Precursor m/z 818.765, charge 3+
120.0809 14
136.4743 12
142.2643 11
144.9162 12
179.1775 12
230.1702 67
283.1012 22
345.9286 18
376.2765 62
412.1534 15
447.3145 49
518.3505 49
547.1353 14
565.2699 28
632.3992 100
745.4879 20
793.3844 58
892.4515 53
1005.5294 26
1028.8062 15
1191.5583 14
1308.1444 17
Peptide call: LGEHNIEVLEGNEQFINAAK[+229.1629]
Match confidence: 0.90
Modified residues: a TMT 6/10/11-plex tag on K20; Molecular formula: C105[13C]4H173N28[15N]O35; Bonds covered: 8 of 19; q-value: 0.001; Neutral mass: 2453.273 Da; Order not shown by the fragments: L1-E7, E10-F15
Fragment assignments: 120.0809 [imm. F] | 230.1702 [tag ion] | 376.2765 [y1] | 447.3145 [y2] | 518.3505 [y3] | 632.3992 [y4] | 745.4879 [y5] | 793.3844 [b7] | 892.4515 [b8] | 1005.5294 [b9]

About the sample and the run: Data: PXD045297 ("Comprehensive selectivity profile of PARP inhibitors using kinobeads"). The sample was taken from Homo sapiens. Conditions of this sample: material: lysate mix of HEK293, K-562, HepG2 cells and placenta; method: kinobeads pull-down, TMT labelled. Digestion: trypsin.